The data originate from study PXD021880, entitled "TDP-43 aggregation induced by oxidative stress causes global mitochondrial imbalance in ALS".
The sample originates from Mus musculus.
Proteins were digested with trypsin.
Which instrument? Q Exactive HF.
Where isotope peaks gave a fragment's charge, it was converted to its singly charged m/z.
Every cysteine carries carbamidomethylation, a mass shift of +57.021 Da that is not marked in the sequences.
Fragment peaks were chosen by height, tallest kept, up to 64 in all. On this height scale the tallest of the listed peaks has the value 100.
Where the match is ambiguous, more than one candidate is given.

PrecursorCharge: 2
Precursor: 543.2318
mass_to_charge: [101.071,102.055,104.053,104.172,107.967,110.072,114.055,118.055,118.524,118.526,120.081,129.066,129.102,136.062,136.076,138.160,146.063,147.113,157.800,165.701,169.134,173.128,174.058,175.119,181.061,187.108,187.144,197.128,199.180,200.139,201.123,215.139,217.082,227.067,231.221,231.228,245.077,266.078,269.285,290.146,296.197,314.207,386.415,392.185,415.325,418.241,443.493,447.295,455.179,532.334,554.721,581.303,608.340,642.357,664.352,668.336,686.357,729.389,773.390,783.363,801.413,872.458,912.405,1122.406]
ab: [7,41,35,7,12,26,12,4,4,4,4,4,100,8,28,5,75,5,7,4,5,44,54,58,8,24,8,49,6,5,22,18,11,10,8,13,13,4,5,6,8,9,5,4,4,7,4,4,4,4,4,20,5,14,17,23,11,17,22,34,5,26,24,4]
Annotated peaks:
mz,ion
175.119,y1 +R
290.146,y2 +D
418.241,y3 +K
581.303,y4 +Y
668.336,y5 +S
783.363,y6 +D
392.185,y6^2
912.405,y7 +E
174.058,b1 +[Acetyl]-M
146.063,a1
102.055,imm E
104.053,imm M
136.076,imm Y
Proposed peptide: [Acetyl]-MEDSYKDR 0.99
Mods: acetylation on the N-terminus | Molecular formula: C44H68N12O18S | Theoretical neutral mass: 1084.4495 Da | Mass error: -0.4 ppm | Share of listed intensity explained: 39% | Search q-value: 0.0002 | Source protein: Synaptic vesicle glycoprotein 2C (Sv2c, Q69ZS6) | Order taken from the database: none